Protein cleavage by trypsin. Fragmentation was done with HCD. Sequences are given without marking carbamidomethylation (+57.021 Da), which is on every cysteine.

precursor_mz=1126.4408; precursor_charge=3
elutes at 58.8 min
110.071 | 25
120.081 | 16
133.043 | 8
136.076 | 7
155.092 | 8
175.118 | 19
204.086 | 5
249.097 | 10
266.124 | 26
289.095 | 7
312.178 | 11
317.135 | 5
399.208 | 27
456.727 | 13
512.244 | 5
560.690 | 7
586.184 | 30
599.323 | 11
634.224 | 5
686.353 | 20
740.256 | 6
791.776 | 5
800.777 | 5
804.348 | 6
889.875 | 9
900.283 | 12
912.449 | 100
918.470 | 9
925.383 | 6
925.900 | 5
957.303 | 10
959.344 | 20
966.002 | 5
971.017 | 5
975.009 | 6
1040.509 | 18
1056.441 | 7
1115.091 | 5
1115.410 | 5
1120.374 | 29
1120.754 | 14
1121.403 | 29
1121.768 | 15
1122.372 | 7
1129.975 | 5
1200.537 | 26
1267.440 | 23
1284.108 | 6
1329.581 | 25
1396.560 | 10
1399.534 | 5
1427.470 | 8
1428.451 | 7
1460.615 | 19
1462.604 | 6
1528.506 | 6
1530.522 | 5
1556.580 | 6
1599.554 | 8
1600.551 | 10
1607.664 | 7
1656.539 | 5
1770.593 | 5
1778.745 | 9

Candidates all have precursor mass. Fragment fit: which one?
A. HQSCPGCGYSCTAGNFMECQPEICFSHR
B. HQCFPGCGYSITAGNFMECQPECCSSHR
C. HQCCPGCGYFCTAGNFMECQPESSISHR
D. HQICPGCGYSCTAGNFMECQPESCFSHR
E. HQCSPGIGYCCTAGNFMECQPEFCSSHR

Option: C; peptide: HQCCPGCGYFCTAGNFMECQPESSISHR. b and y ions matched in the spectrum: 6 for A, 5 for B, 32 for C, 5 for D and 5 for E.

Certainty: firm, 99%
Fragment matches:
immonium H	110.071
immonium F	120.081
immonium C(cam)	133.043
immonium Y	136.076
y1	175.118
b2-17	249.097
b2	266.124
int QC	289.095
y2	312.178
y3	399.208
y8(2+)	456.727
y9-17(2+)	512.244
b9(2+)	560.690
b4	586.184
y5	599.323
b10(2+)	634.224
y6	686.353
b6	740.256
b13-17(2+)	791.776
y13(2+)	804.348
y15(2+)	889.875
b7	900.283
y8	912.449
y16(2+)	925.383
b8	957.303
b16(2+)	959.344
y9	1040.509
b9	1120.374
precursor-17(3+)	1120.754
y10	1200.537
b10	1267.440
y11	1329.581
y24(2+)	1396.560
b11	1427.470
y12	1460.615
b12	1528.506
y26(2+)	1556.580
b13	1599.554
b13+i	1600.551
y13	1607.664
b15	1770.593
y15	1778.745